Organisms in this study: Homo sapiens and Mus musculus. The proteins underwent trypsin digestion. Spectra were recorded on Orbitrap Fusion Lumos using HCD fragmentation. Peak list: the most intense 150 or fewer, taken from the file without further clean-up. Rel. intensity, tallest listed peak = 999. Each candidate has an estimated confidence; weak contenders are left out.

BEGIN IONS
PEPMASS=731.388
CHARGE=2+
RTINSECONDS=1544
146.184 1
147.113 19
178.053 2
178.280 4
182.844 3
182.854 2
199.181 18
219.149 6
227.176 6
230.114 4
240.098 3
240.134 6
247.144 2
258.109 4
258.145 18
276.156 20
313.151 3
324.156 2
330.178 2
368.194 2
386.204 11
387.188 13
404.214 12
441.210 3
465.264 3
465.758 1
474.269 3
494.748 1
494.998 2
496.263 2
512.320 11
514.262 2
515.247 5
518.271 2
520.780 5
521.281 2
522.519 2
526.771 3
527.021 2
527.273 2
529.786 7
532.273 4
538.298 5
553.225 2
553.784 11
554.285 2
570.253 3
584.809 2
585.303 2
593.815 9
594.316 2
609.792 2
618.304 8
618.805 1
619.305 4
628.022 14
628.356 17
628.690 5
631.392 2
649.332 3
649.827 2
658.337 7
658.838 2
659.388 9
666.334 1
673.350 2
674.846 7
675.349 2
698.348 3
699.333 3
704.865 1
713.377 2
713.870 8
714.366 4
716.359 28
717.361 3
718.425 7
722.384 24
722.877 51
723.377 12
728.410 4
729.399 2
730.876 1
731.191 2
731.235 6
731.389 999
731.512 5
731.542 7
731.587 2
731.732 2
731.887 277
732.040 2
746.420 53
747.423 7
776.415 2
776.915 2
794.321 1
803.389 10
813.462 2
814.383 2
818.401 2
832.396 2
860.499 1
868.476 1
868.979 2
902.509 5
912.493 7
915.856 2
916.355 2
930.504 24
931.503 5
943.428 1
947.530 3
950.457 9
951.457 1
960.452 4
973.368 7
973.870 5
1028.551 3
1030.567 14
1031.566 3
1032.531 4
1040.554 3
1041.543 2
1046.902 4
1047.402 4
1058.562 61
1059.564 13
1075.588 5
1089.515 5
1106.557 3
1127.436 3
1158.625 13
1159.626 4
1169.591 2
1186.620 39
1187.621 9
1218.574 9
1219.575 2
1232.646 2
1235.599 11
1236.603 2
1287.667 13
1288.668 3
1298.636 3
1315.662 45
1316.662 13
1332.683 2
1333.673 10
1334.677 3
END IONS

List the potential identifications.
#1 LIERFSPSQQEK (prob. 99%)

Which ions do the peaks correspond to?
y1 at 147.11, a2 at 199.18, b2 at 227.18, int QE-CO at 230.11, int QE-H2O at 240.10, int QE at 258.11, y2-H2O at 258.15, y2 at 276.16, int PSQ at 313.15, y3-H2O at 386.20, y3-NH3 at 387.19, y3 at 404.21, int PSQQ at 441.21, b8(2+) at 465.76, b4 at 512.32, y4-H2O at 514.26, y4-NH3 at 515.25, b9-H2O(2+) at 520.78, b9-H2O(2+) M+1 at 521.28, b9(2+) at 529.79, y4 at 532.27, y9(2+) at 553.78, y9(2+) M+1 at 554.29, int PSQQE at 570.25, b10-H2O(2+) at 584.81, b10-NH3(2+) at 585.30, b10(2+) at 593.82, b10(2+) M+1 at 594.32, y10-NH3(2+) at 609.79, y10(2+) at 618.30, y10(2+) M+1 at 618.81, a5 at 631.39, b11-H2O(2+) at 649.33, b11(2+) at 658.34, b11(2+) M+1 at 658.84, b5 at 659.39, y11-NH3(2+) at 666.33, y11(2+) at 674.85, y11(2+) M+1 at 675.35, y6-H2O at 698.35, y6-NH3 at 699.33, y6 at 716.36, y6 M+1 at 717.36, a6 at 718.43, precursor-H2O(2+) at 722.38, precursor-NH3(2+) at 722.88, precursor-NH3(2+) M+1 at 723.38, b6-H2O at 728.41, b6-NH3 at 729.40, precursor(2+) at 731.39, b6 at 746.42, b6 M+1 at 747.42, y7 at 803.39, a8 at 902.51, b8-H2O at 912.49, b8 at 930.50, b8 M+1 at 931.50, y8 at 950.46, y8 M+1 at 951.46, a9 at 1030.57, a9 M+1 at 1031.57, b9-H2O at 1040.55, b9-NH3 at 1041.54, b9 at 1058.56, b9 M+1 at 1059.56, y9 at 1106.56, a10 at 1158.63, a10 M+1 at 1159.63, b10-NH3 at 1169.59, b10 at 1186.62, b10 M+1 at 1187.62, y10-NH3 at 1218.57, y10-NH3 M+1 at 1219.58, y10 at 1235.60, y10 M+1 at 1236.60, a11 at 1287.67, a11 M+1 at 1288.67, b11-NH3 at 1298.64, b11 at 1315.66, b11 M+1 at 1316.66